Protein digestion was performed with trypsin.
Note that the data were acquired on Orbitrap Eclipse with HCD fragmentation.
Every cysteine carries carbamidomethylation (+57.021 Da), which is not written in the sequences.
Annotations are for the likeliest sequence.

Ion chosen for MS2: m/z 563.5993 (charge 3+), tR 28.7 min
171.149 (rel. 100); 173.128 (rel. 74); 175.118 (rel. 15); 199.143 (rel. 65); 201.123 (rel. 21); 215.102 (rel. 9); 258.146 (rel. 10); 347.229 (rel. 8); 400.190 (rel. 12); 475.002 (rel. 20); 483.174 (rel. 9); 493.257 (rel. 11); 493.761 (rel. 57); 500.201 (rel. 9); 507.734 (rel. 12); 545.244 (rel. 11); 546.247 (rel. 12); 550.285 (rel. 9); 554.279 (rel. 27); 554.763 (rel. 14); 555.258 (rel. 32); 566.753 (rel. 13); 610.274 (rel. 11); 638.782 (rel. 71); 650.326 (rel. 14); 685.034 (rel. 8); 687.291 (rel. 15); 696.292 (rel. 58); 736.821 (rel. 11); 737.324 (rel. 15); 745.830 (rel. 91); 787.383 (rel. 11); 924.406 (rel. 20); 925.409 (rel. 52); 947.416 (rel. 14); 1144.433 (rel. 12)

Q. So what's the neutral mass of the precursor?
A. It comes to 1687.776 Da, via (m/z − 1.00728) × 3.

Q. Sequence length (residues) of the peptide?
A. Length: 16 residues.

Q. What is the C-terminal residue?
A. That is lysine (K).

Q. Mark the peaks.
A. 171.149 -> a2+, 173.128 -> internal TV-CO, 199.143 -> b2+, 201.123 -> internal TV, 215.102 -> internal VD, 347.229 -> y3+, 483.174 -> internal GQCH, 566.753 -> y10++, 610.274 -> y11++, 638.782 -> y12++, 650.326 -> y6+, 687.291 -> y13-H2O++, 696.292 -> y13++, 736.821 -> y14-H2O++, 737.324 -> y14-NH3++, 745.830 -> y14++, 787.383 -> y7+, 947.416 -> y8+

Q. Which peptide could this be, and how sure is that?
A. {"VVVDGSGQCHSTDTVK": "99%"}

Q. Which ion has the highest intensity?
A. The peak at m/z 171.149 is the ion a2+, which here means the first 2 residues (VV), charge 1+, minus CO.

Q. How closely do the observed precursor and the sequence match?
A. Calculated m/z: 563.6018; error: -4.4 ppm.

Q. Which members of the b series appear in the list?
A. b2.

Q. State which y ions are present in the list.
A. y3, y6, y7, y8, y10, y11, y12, y13 and y14.